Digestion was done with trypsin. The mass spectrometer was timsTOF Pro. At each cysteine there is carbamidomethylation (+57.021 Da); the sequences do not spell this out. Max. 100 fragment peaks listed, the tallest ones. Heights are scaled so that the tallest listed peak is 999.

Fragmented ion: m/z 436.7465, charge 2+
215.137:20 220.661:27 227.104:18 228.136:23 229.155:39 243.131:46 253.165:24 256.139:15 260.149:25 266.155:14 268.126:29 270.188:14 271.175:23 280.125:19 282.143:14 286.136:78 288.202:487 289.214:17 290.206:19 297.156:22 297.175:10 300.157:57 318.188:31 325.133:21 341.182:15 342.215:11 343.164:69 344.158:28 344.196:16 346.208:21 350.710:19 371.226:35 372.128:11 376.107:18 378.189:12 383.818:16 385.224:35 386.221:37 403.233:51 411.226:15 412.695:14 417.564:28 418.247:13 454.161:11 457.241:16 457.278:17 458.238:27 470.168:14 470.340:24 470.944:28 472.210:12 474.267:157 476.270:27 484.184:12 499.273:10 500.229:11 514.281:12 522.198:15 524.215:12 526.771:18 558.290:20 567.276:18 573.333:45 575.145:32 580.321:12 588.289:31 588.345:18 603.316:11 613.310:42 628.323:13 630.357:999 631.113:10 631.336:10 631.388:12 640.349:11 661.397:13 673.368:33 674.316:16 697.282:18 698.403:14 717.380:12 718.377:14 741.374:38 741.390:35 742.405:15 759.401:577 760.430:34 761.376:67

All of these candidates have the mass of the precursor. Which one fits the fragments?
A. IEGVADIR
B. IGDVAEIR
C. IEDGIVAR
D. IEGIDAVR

The answer is A.

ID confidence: 99%
Fragment ions: {"y6": 630.357, "y7": 759.401, "y2": 288.202, "y4": 474.267, "internal-GVAD": 343.164, "b3": 300.157, "y3": 403.233, "b2": 243.131, "y5": 573.333, "y3-H2O": 385.224, "y7-H2O": 741.390, "internal-GVA": 228.136, "y2-NH3": 271.175, "a2": 215.137, "b6-H2O": 567.276, "y4-NH3": 457.241, "b3-H2O": 282.143}